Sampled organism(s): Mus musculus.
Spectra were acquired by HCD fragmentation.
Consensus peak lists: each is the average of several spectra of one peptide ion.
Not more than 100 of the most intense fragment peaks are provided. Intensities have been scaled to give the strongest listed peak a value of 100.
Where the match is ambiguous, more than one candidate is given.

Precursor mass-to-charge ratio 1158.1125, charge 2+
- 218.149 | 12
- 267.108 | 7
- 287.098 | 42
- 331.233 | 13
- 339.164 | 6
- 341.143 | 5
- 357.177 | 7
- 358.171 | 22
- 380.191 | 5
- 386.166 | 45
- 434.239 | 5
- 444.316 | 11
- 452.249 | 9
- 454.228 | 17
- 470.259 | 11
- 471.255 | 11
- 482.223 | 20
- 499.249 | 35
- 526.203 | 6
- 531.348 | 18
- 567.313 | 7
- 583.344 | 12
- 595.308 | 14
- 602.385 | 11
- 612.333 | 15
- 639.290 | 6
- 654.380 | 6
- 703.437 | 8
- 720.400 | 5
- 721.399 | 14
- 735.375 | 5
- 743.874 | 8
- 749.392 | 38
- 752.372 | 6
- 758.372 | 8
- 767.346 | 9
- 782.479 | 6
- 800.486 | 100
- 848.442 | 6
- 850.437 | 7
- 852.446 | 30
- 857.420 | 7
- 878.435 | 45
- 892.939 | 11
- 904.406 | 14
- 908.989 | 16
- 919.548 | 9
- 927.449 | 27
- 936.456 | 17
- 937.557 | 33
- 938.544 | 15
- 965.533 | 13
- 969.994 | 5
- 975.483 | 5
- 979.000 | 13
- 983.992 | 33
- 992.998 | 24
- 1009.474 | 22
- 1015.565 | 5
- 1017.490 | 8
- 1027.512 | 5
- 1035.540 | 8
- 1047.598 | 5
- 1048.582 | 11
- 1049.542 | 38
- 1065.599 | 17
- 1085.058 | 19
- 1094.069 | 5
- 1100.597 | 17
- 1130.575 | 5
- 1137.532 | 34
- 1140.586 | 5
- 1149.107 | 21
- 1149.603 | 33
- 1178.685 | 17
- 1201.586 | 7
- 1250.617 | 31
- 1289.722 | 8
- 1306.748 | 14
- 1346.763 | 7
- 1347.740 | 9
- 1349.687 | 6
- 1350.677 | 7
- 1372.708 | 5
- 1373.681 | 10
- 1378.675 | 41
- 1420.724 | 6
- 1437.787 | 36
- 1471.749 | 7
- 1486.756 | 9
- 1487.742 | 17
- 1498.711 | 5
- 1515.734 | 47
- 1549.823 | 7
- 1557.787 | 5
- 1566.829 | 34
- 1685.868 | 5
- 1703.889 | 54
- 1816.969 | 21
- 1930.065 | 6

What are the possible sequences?
1. DGNVLLHEMQIQHPTASLIAK, secure, 98%

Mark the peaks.
218.15	y2
267.11	internal-HE
287.10	b3
331.23	y3
357.18	internal-PTAS
358.17	a4
380.19	internal-LHE
386.17	b4
444.32	y4
470.26	internal-PTASL
471.26	a5
482.22	b5-NH3
499.25	b5
526.20	internal-HEMQ
531.35	y5
583.34	internal-PTASLI
595.31	b6-NH3
602.39	y6
612.33	b6
703.44	y7
721.40	a7
749.39	b7
758.37	b13^2
782.48	y8-H2O
800.49	y8
850.44	a8
852.45	y15^2
857.42	b15^2
878.44	b8
892.94	b16^2
908.99	y16^2
927.45	b17-H2O^2
936.46	b17^2
965.53	y17^2
983.99	b18-H2O^2
993.00	b18^2
1009.47	b9
1047.60	y10-H2O
1048.58	y10-NH3
1049.54	b19^2
1065.60	y10
1085.06	b20^2
1100.60	y20^2
1137.53	b10
1149.11	precursor-H2O^2
1149.60	precursor-NH3^2
1178.69	y11
1250.62	b11
1289.72	y12-NH3
1306.75	y12
1350.68	a12
1378.68	b12
1437.79	y13
1487.74	a13
1498.71	b13-NH3
1515.73	b13
1566.83	y14
1685.87	y15-H2O
1703.89	y15
1816.97	y16
1930.07	y17

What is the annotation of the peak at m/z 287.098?
The annotation at m/z 287.098 is b3, which stands for the first 3 residues (DGN), charge 1+.

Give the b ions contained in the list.
b3, b4, b5, b6, b7, b8, b9, b10, b11, b12, b13, b15, b16, b17, b18, b19 and b20.

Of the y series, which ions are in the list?
y2, y3, y4, y5, y6, y7, y8, y10, y11, y12, y13, y14, y15, y16, y17 and y20.

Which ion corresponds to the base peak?
m/z 800.486: y8, the last 8 residues (PTASLIAK), charge 1+.